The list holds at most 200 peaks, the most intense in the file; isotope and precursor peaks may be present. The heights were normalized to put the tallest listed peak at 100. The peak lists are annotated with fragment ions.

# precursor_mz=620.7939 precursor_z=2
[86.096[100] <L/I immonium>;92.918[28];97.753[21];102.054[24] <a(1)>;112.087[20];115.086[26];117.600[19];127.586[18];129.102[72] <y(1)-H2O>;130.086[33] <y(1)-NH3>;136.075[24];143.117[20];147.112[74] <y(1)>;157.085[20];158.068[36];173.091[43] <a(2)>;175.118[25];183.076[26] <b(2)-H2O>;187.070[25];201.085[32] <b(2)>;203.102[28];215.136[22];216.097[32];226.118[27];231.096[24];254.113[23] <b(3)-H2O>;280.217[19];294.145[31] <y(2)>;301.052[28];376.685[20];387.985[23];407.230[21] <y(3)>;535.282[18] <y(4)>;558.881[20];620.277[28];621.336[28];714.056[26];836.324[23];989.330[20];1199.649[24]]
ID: EAAGTFEQLM[Oxidation]K
Probability: 99%
Mods: oxidation on M10
Theoretical neutral mass: 1239.5805 Da
Share of listed intensity explained: 42%
Backbone bonds with an ion: 5 of 10
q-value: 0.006

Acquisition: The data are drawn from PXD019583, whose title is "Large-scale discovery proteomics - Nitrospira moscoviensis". Organism of origin: Nitrospira moscoviensis. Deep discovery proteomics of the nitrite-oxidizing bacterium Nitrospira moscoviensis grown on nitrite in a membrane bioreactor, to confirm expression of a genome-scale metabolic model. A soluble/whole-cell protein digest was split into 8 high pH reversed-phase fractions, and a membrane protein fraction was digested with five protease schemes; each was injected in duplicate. Sample details: run type: fraction series; strain: M-1; genome: NZ_CP011801.1; material: cells; medium: NOB mineral salts medium with nitrite; setting: membrane bioreactor, steady state; extract: soluble protein fraction, high pH reversed-phase fractionated; fraction: high pH fraction 2. The peptides come from proteins digested with trypsin. Measurements were performed with Q Exactive as the instrument.